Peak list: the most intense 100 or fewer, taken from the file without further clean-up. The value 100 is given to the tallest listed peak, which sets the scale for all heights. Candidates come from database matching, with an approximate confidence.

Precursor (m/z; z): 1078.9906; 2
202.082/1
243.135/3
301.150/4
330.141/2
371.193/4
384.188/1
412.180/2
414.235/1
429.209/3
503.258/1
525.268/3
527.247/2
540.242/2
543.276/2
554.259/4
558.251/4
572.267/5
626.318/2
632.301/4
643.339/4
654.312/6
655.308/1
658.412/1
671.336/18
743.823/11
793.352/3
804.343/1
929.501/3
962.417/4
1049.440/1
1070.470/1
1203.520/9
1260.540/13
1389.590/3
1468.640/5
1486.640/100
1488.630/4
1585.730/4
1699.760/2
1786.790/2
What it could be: {"LEQSNVPEGPGSGTGDESSGPR": "99%"}
Theoretical neutral mass: 2155.9618 Da; Explained intensity: 89%; Backbone bonds with an ion: 13 of 21; Protein match: Spectrin beta chain (Sptbn2, Q68FG2); Species: Mus musculus; Observed mass: 2155.967 Da
Interpreted peaks:
- int. SN, 202.082
- b2, 243.135
- int. SNV, 301.150
- int. QSN, 330.141
- b3, 371.193
- int. QSNV, 429.209
- y5, 503.258
- b5-H2O, 554.259
- b5, 572.267
- y6, 632.301
- a6, 643.339
- b6-NH3, 654.312
- b6, 671.336
- y16++, 743.823
- y17++, 793.352
- y8, 804.343
- y10, 962.417
- y11, 1049.440
- precursor-NH3++, 1070.470
- y13, 1203.520
- y14, 1260.540
- y15, 1389.590
- y16-H2O, 1468.640
- y16, 1486.640
- y17, 1585.730
- y18, 1699.760
- y19, 1786.790

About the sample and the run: The sample analysed here came from Mus musculus. Experimental condition: material: brain. The proteins were cleaved with trypsin. Instrument | Q Exactive.